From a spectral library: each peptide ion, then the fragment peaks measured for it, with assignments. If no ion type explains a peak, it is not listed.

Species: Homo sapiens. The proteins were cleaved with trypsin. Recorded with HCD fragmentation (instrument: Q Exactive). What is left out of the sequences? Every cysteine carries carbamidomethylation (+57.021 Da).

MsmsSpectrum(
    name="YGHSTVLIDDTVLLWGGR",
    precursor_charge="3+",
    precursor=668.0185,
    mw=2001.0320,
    peaks=[(110.072, 36, "imm. H"), (136.076, 42, "imm. Y"), (158.093, 10, "y1-NH3"), (159.092, 23, "imm. W"), (173.129, 11, "int. TV-CO"), (175.119, 31, "y1"), (185.165, 16, "int. VL-CO"), (199.181, 20, "int. LI-CO"), (201.124, 10, "int. TV"), (213.160, 11, "int. VL"), (227.176, 11, "int. LI"), (229.119, 12, "int. ID"), (289.163, 46, "y3"), (314.099, 22, "int. DDT-H2O"), (332.110, 10, "int. DDT"), (358.153, 9, "b3"), (458.215, 12, "y4-NH3"), (475.243, 100, "y4"), (588.328, 70, "y5"), (592.785, 13, "b11-H2O²⁺"), (601.792, 13, "b11²⁺"), (627.291, 13, "b6-H2O"), (645.301, 19, "b6"), (701.412, 90, "y6"), (740.377, 9, "b7-H2O"), (758.386, 34, "b7"), (800.481, 16, "y7"), (871.471, 18, "b8"), (1184.564, 11, "b11-H2O")]
)
Assignment confidence: confident

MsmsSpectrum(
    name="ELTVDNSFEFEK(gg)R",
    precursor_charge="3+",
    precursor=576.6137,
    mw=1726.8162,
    peaks=[(102.056, 47, "a1"), (120.081, 100, "imm. F"), (175.119, 52, "y1"), (215.139, 64, "a2"), (225.123, 17, "b2-H2O"), (243.134, 25, "b2"), (326.171, 22, "b3-H2O"), (417.257, 29, "y2"), (546.301, 21, "y3"), (693.370, 47, "y4"), (822.414, 42, "y5"), (969.484, 19, "y6")]
)
Assignment confidence: confident

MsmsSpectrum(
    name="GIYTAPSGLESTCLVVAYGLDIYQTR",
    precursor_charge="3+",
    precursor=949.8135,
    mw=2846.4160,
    peaks=[(133.044, 8, "imm. C(cam)"), (136.076, 100, "imm. Y"), (143.118, 24, "a2"), (171.113, 14, "b2"), (175.119, 19, "y1"), (207.113, 10, "int. AY-CO"), (235.108, 8, "int. AY"), (247.108, 16, "int. YT-H2O"), (265.119, 12, "int. YT"), (276.167, 20, "y2"), (292.130, 11, "int. YQ"), (334.177, 17, "b3"), (355.199, 8, "int. PSGL"), (375.168, 13, "int. TCL"), (404.226, 21, "y3"), (417.215, 18, "b4-H2O"), (435.224, 13, "b4"), (449.204, 8, "int. YGLD"), (478.267, 12, "a5"), (484.242, 19, "int. PSGLE"), (488.252, 53, "b5-H2O"), (506.263, 23, "b5"), (567.290, 44, "y4"), (680.376, 47, "y5"), (795.402, 49, "y6"), (908.486, 23, "y7"), (965.508, 83, "y8"), (1128.571, 52, "y9"), (1199.609, 39, "y10"), (1298.678, 27, "y11")]
)
Assignment confidence: confident

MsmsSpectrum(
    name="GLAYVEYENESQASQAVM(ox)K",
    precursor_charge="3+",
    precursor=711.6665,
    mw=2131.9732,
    peaks=[(101.072, 19, "imm. Q"), (102.056, 26, "imm. E"), (129.103, 16, "y1-H2O"), (130.087, 13, "y1-NH3"), (136.076, 80, "imm. Y"), (143.118, 87, "a2"), (147.113, 27, "y1"), (171.113, 100, "b2"), (207.113, 23, "int. AY-CO"), (216.098, 34, "int. SQ"), (226.083, 16, "int. EN-H2O"), (229.119, 20, "int. VE"), (235.108, 21, "int. AY"), (242.150, 86, "b3"), (244.093, 28, "int. EN"), (265.119, 17, "int. EY-CO"), (275.103, 12, "int. EY-H2O"), (287.136, 16, "int. SQA"), (293.114, 22, "int. EY"), (294.149, 52, "y2"), (377.219, 19, "a4"), (392.181, 14, "int. YVE"), (393.217, 21, "y3"), (400.256, 14, "y4-CH4SO"), (405.214, 23, "b4"), (464.255, 32, "y4"), (476.288, 14, "a5"), (504.283, 11, "b5"), (592.314, 12, "y5"), (615.350, 24, "y6-CH4SO"), (679.347, 45, "y6"), (686.385, 28, "y7-CH4SO"), (750.384, 48, "y7"), (965.474, 18, "y9")]
)
Assignment confidence: confident

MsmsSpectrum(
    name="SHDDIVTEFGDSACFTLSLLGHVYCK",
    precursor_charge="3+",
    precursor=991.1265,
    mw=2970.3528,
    peaks=[(110.072, 30, "imm. H"), (120.081, 86, "imm. F"), (129.103, 12, "y1-H2O"), (130.087, 15, "y1-NH3"), (133.044, 27, "imm. C(cam)"), (136.076, 19, "imm. Y"), (147.113, 18, "y1"), (195.088, 16, "int. GH"), (197.104, 13, "a2"), (201.123, 14, "int. VT"), (225.099, 100, "b2"), (231.098, 12, "int. TE"), (294.157, 12, "int. GHV"), (307.144, 45, "y2"), (340.126, 28, "b3"), (455.153, 69, "b4"), (470.208, 42, "y3"), (540.243, 29, "a5"), (550.224, 16, "b5-H2O"), (568.238, 67, "b5"), (569.282, 20, "y4"), (667.307, 53, "b6"), (706.336, 19, "y5"), (750.344, 15, "b7-H2O"), (763.358, 65, "y6"), (768.356, 14, "b7"), (876.443, 36, "y7"), (878.439, 12, "y15²⁺"), (879.379, 14, "b8-H2O"), (897.397, 30, "b8"), (1044.464, 14, "b9"), (1076.559, 46, "y9"), (1189.644, 20, "y10"), (1290.691, 18, "y11"), (1437.764, 11, "y12")]
)
Assignment confidence: confident

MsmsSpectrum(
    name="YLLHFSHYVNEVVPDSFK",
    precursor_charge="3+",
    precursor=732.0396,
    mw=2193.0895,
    peaks=[(110.072, 31, "imm. H"), (120.081, 30, "imm. F"), (129.103, 14, "y1-H2O"), (130.087, 11, "y1-NH3"), (136.076, 100, "imm. Y"), (147.113, 18, "y1"), (213.087, 8, "int. PD"), (235.145, 7, "int. YV-CO"), (244.093, 10, "int. NE"), (249.160, 58, "a2"), (251.151, 9, "int. LH"), (263.140, 5, "int. YV"), (277.155, 36, "b2"), (294.182, 6, "y2"), (300.120, 9, "int. PDS"), (343.162, 11, "int. VNE"), (381.214, 18, "y3"), (449.733, 17, "b7²⁺"), (531.266, 13, "b8²⁺"), (575.284, 7, "y5-H2O"), (593.295, 59, "y5"), (637.822, 9, "b10²⁺"), (674.367, 5, "b5"), (692.364, 16, "y6"), (702.343, 14, "b11²⁺"), (791.434, 8, "y7"), (880.449, 5, "b7-H2O"), (898.462, 12, "b7"), (1034.520, 11, "y9")]
)
Assignment confidence: confident